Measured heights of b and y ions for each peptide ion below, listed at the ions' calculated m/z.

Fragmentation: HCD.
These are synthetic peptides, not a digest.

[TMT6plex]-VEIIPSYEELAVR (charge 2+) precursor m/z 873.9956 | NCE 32
175.119	38	y1
274.187	2	y2
329.239	43	b1
345.224	4	y3
458.281	58	b2
532.275	2	y9++
571.365	69	b3
587.351	16	y5
684.449	100	b4
716.394	2	y6
781.502	2	b5
868.534	5	b6
879.457	2	y7
966.489	4	y8
1031.597	3	b7
1063.542	66	y9
1160.640	5	b8
1176.626	17	y10
1289.683	17	b9
1402.767	1	b10
1418.753	14	y12
1473.804	1	b11
1572.872	2	b12

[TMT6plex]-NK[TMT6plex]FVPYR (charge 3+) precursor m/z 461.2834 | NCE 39
175.119	68	y1
338.182	2	y2
344.213	7	b1
351.239	33	b2++
424.773	77	b3++
435.235	24	y3
474.308	100	b4++
519.819	6	y6++
522.834	3	b5++
534.303	7	y4
604.366	15	b6++
681.372	7	y5
848.539	2	b3
947.608	2	b4

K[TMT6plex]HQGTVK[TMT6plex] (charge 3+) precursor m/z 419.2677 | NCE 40
248.166	51	b2++
312.195	17	b3++
376.276	100	y1
475.344	33	y2
495.324	51	b2
576.392	19	y3
633.413	50	y4
761.472	9	y5

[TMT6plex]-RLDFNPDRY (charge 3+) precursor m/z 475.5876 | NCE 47
182.081	5	y1
193.639	32	b1++
250.181	3	b2++
275.635	2	y4++
307.695	100	b3++
338.182	34	y2
381.229	6	b4++
386.271	10	b1
438.250	25	b5++
453.209	12	y3
486.777	2	b6++
499.355	5	b2
544.290	6	b7++
550.262	31	y4
614.382	14	b3
664.305	6	y5
761.451	6	b4
811.373	7	y6
875.494	7	b5
926.400	1	y7

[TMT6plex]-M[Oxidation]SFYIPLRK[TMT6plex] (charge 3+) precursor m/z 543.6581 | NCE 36
266.692	6	y2++
323.234	3	y3++
371.760	35	y4++
376.276	49	y1
377.206	7	b1
428.303	8	y5++
464.238	6	b2
509.834	10	y6++
532.377	3	y2
583.368	100	y7++
611.306	22	b3
626.884	82	y8++
645.461	1	y3
742.514	26	y4
774.369	33	b4
855.598	4	y5
887.453	10	b5
1018.661	4	y6
1165.729	1	y7

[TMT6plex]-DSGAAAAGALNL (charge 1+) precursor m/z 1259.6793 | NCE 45
246.145	1	y2
345.197	53	b1
432.229	32	b2
489.251	75	b3
560.288	100	b4
631.325	64	b5
702.362	27	b6
773.399	10	b7
830.421	8	b8

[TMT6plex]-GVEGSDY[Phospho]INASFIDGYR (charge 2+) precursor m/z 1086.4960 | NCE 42
175.119	36	y1
287.192	35	b1
338.182	5	y2
386.260	18	b2
395.204	100	y3
510.231	5	y4
515.303	19	b3
572.324	7	b4
623.315	2	y5
770.383	3	y6
774.383	29	b6
857.415	4	y7
928.452	3	y8
1017.413	9	b7
1130.497	4	b8
1155.579	2	y10
1244.540	2	b9

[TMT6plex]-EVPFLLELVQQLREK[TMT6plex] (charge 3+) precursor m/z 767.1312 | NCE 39
331.213	21	y3++
359.213	100	b1
376.276	33	y1
458.281	71	b2
505.318	21	y2
565.348	8	y7++
621.890	17	y8++
686.411	8	y9++
702.402	21	b4
742.954	12	y10++
774.503	17	y4
799.496	8	y11++
815.486	33	b5
873.030	8	y12++
921.556	62	y13++
928.570	8	b6
971.090	12	y14++
1030.621	8	y6
1057.613	17	b7
1129.689	8	y7
1170.697	8	b8
1242.773	4	y8
1371.816	4	y9

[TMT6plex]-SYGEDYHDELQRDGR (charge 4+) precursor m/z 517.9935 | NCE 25
175.119	2	y1
232.140	12	y2
317.202	1	b1
372.709	6	y6++
375.851	26	y9+++
430.206	100	y10+++
437.230	9	y7++
468.548	14	y11+++
480.266	5	b2
494.744	36	y8++
530.569	1	y13+++
537.287	7	b3
541.243	7	b7++
563.273	35	y9++
598.757	6	b8++
613.278	16	b13+++
644.805	9	y10++
663.278	6	b9++
666.330	11	b4
702.319	9	y11++
719.820	1	b10++
781.357	62	b5
795.351	2	y13++
944.420	12	b6

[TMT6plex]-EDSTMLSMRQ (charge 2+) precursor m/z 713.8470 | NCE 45
147.076	29	y1
303.178	7	y2
359.213	31	b1
434.218	9	y3
474.240	66	b2
521.250	10	y4
561.272	38	b3
634.334	40	y5
640.812	8	b9++
662.319	100	b4
765.375	28	y6
793.360	82	b5
906.444	21	b6
953.454	25	y8
993.476	12	b7
1068.481	7	y9

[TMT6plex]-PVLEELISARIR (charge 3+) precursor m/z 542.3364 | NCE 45
175.119	59	y1
258.174	3	y4++
288.203	15	y2
301.690	5	y5++
327.223	5	b1
358.232	7	y6++
414.774	16	y7++
426.291	100	b2
444.304	3	y3
479.296	7	y8++
515.341	6	y4
539.375	77	b3
543.817	4	y9++
600.359	6	y10++
602.373	32	y5
649.893	3	y11++
668.418	100	b4
715.457	17	y6
797.461	89	b5
828.541	9	y7
910.545	13	b6
957.584	9	y8
1023.629	2	b7
1086.627	9	y9
1181.698	2	b9
1199.711	8	y10
1298.779	3	y11

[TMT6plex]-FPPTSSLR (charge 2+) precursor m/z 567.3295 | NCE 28
175.119	27	y1
288.203	2	y2
375.235	2	y3
377.239	100	b1
379.214	19	y7++
462.267	1	y4
474.291	4	b2
660.367	6	y6
672.392	3	b4
757.420	80	y7
759.424	4	b5
846.456	7	b6
959.540	7	b7